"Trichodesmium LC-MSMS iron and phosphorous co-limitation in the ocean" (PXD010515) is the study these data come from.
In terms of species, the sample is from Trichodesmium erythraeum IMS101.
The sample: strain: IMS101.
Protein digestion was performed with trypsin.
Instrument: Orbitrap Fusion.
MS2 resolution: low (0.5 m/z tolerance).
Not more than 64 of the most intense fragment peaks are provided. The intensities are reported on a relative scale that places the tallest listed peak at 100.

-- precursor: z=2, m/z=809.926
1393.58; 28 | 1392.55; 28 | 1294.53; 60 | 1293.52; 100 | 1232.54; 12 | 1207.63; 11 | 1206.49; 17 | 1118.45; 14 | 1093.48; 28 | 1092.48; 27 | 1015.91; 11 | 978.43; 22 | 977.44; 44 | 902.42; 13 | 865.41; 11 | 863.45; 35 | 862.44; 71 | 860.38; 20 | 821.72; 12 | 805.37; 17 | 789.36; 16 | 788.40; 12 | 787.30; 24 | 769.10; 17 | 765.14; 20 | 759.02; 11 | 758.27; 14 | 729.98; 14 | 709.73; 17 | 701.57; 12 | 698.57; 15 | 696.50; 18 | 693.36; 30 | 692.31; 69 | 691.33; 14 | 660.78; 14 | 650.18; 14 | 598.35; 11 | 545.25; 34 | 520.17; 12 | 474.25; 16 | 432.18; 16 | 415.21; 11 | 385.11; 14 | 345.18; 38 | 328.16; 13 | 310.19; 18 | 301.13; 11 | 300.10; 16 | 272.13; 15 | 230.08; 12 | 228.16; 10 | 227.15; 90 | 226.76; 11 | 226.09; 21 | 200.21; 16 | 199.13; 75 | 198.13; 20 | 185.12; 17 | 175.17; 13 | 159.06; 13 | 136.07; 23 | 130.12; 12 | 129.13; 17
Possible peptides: {"ILVSNDDGIFAEGIR": 0.99}
Chemical formula: C71H115N19O24
Theoretical neutral mass: 1617.8362 Da
Intensity explained: 56%
Backbone bonds with an ion: 12 of 14
Taxon: Trichodesmium erythraeum
Precursor neutral mass: 1617.837 Da
Fragment annotation: y1 +R (175.17); y3 +GI (345.18); y4 +E (474.25); y5 +A (545.25); y6 +F (692.31); y7 +I (805.37); y8 +G (862.44); y9 +D (977.44); y10 +D (1092.48); y11 +N (1206.49); y12 +S (1293.52); y13 +V (1392.55); b2 +IL (227.15); y3-NH3 (328.16); a2 (199.13); y6+i (693.36); y8+i (863.45); y9+i (978.43); y11+i (1207.63); y12+i (1294.53); y13+i (1393.58)